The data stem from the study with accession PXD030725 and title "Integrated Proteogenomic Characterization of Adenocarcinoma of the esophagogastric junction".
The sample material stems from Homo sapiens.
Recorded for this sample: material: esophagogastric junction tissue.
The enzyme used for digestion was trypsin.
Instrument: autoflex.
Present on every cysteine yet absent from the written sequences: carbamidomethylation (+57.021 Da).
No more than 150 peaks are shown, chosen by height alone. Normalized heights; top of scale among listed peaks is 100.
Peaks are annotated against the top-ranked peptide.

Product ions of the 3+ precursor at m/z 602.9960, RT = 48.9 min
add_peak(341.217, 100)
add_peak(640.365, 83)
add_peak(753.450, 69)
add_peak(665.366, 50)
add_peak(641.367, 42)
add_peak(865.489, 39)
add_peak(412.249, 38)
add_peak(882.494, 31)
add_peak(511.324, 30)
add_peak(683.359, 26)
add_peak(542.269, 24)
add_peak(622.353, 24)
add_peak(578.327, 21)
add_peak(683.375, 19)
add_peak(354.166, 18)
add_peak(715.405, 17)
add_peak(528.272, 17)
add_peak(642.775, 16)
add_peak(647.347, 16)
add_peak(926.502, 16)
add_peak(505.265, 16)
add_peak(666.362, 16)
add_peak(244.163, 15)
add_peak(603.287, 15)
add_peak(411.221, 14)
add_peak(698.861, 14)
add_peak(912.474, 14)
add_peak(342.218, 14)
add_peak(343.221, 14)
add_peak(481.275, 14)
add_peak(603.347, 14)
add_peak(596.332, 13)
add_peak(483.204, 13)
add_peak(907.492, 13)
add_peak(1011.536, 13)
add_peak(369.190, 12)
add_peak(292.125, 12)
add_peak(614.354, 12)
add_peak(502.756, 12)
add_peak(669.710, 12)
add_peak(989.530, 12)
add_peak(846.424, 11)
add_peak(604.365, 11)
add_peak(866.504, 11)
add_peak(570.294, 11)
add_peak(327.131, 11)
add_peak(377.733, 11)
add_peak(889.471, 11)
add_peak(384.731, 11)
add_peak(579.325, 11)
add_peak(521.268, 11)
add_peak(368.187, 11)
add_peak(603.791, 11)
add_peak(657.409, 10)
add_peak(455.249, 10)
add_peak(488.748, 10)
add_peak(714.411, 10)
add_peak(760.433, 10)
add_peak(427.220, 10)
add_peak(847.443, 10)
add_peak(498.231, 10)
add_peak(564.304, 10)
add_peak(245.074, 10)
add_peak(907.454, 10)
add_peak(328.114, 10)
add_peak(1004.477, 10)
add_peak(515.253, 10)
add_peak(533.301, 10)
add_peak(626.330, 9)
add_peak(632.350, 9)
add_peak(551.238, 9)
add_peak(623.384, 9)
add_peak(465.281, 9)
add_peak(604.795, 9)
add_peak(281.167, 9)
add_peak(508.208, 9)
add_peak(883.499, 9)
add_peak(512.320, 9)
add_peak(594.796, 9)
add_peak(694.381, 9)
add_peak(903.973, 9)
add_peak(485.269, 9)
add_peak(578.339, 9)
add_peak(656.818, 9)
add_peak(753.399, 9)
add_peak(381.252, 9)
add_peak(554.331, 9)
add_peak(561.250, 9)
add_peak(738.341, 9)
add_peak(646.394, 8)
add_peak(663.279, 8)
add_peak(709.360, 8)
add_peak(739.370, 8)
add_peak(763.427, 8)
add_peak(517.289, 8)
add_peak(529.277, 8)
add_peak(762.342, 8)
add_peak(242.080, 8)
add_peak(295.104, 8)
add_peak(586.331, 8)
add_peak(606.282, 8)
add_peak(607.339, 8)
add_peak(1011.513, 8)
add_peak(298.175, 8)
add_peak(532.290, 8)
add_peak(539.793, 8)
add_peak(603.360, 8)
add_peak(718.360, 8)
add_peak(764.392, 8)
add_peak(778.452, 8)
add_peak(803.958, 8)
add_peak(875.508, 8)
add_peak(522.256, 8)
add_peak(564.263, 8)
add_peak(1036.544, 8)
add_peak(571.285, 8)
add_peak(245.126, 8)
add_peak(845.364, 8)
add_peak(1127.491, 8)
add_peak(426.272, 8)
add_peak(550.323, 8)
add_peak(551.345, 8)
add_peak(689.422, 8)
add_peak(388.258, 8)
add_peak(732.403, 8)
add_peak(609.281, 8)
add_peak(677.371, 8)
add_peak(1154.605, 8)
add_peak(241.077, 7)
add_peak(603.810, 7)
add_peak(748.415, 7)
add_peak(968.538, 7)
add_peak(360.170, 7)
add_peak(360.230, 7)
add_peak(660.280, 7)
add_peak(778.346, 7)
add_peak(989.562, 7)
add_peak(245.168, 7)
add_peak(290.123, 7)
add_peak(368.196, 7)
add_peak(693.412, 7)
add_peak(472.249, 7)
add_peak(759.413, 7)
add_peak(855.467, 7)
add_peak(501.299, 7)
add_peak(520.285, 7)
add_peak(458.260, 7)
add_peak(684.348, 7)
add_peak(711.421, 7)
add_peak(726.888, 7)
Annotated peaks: 244.163 (y2+ +PK) | 341.217 (y3+ +P) | 412.249 (y4+ +A) | 511.324 (y5+ +V) | 640.365 (y6+ +E) | 753.450 (y7+ +I) | 882.494 (y8+ +E) | 1011.536 (y9+ +E) | 803.958 (y15++) | 596.332 (b6+) | 683.375 (b7+ +S) | 622.353 (y6-H2O+) | 368.187 (b4-H2O+) | 578.327 (b6-H2O+) | 665.366 (b7-H2O+) | 778.452 (b8-H2O+) | 907.492 (b9-H2O+) | 1036.544 (b10-H2O+) | 298.175 (int(PLS)) | 426.272 (int(KPLS)) | 342.218 (y3+ 13C) | 579.325 (b6-H2O+ 13C) | 641.367 (y6+ 13C) | 883.499 (y8+ 13C)
Interpretation: EAGKPLSIEEIEVAPPK (secure)
Monoisotopic mass: 1805.9775 Da | Precursor mass error: -6.3 ppm | Matched intensity: 34% | Backbone bonds with an ion: 11 of 16 | Taxon: Homo sapiens | Peptide ends: one end was not made by the enzyme